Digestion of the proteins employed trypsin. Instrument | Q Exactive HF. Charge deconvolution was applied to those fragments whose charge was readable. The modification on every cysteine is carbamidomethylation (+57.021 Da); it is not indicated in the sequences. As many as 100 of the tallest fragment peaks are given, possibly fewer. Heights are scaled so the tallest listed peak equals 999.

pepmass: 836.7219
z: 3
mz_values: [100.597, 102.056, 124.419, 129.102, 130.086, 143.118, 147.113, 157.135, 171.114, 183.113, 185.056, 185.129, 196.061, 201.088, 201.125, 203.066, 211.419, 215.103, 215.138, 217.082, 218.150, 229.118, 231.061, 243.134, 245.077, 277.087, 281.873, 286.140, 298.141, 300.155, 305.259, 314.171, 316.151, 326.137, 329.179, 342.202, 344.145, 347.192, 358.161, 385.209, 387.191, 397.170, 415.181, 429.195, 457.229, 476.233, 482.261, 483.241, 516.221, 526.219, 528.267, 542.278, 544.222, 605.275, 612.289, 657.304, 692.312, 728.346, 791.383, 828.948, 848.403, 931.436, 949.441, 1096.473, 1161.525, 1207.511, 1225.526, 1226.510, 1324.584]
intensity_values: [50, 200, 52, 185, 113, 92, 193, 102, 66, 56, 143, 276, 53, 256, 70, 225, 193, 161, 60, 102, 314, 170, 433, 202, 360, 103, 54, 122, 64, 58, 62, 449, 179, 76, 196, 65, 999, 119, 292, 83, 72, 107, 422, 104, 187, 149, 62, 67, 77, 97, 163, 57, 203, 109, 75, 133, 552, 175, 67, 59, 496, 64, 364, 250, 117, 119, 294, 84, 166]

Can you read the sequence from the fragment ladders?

Charge 3+ and m/z 836.7219 put the neutral mass of the precursor at 2507.144 Da.

y ladder from the C-terminus, baseline water + proton = 19.018:
y1 147.113: +128.095 = K
y2 218.150: +71.037 = A
y3 347.192: +129.042 = E
y4 476.233: +129.041 = E
y5 605.275: +129.042 = E
y6 692.312: +87.037 = S
y7 791.383: +99.071 = V
y8 848.403: +57.020 = G
y9 949.441: +101.038 = T
y10 1096.473: +147.032 = M(+15.99)
y11 1225.526: +129.053 = E
y12 1324.584: +99.058 = V
Subtract the last y ion from the whole peptide (MH+): 1183.57 = an unread stretch

For the b series, read from the N-terminus and start from a proton (1.007):
b2 231.061: +230.054 = maybe D + D
b3 344.145: +113.084 = L/I
b4 415.181: +71.036 = A
b5 544.222: +129.041 = E
b6 657.304: +113.082 = L/I
b7 728.346: +71.042 = A

Given the precursor mass, the b ion at 728.346 and the y ion at 1324.584 break bonds that are 456.23 apart: an unread stretch

From these steps alone: [230.054]LAELA[456.23]VEM(ox)TGVSEEEAK. Read L as L or I.

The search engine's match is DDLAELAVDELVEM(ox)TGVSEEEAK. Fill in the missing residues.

230.054: DD, 230.054 by calculation
456.23: VDEL, 456.222 by calculation
Whole peptide: calculated 2507.147 Da, measured 2507.144.

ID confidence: almost certain
Peak identities: [(147.113, "y1 +K"), (218.150, "y2 +A"), (347.192, "y3 +E"), (476.233, "y4 +E"), (605.275, "y5 +E"), (692.312, "y6 +S"), (791.383, "y7 +V"), (848.403, "y8 +G"), (949.441, "y9 +T"), (1096.473, "y10 +M(ox)"), (1225.526, "y11 +E"), (1324.584, "y12 +V"), (231.061, "b2 +DD"), (344.145, "b3 +L"), (415.181, "b4 +A"), (544.222, "b5 +E"), (657.304, "b6 +L"), (728.346, "b7 +A"), (129.102, "y1-H2O"), (130.086, "y1-NH3"), (201.125, "y2-NH3"), (329.179, "y3-H2O"), (387.191, "y7-H2O++"), (931.436, "y9-H2O"), (1161.525, "y11-CH4SO"), (1207.511, "y11-H2O"), (326.137, "b3-H2O"), (397.170, "b4-H2O"), (526.219, "b5-H2O"), (203.066, "a2"), (316.151, "a3"), (143.118, "int. AV-CO"), (157.135, "int. LA-CO"), (171.114, "int. AV"), (185.129, "int. LA"), (201.088, "int. AE"), (215.103, "int. VD"), (215.138, "int. EL-CO"), (217.082, "int. SE"), (229.118, "int. DL"), (243.134, "int. EL"), (245.077, "int. DE"), (277.087, "int. EM(ox)"), (286.140, "int. AVD"), (300.155, "int. DLA"), (314.171, "int. LAE"), (342.202, "int. ELV"), (358.161, "int. DEL"), (385.209, "int. AELA"), (429.195, "int. DLAE"), (457.229, "int. VDEL"), (102.056, "E immonium")]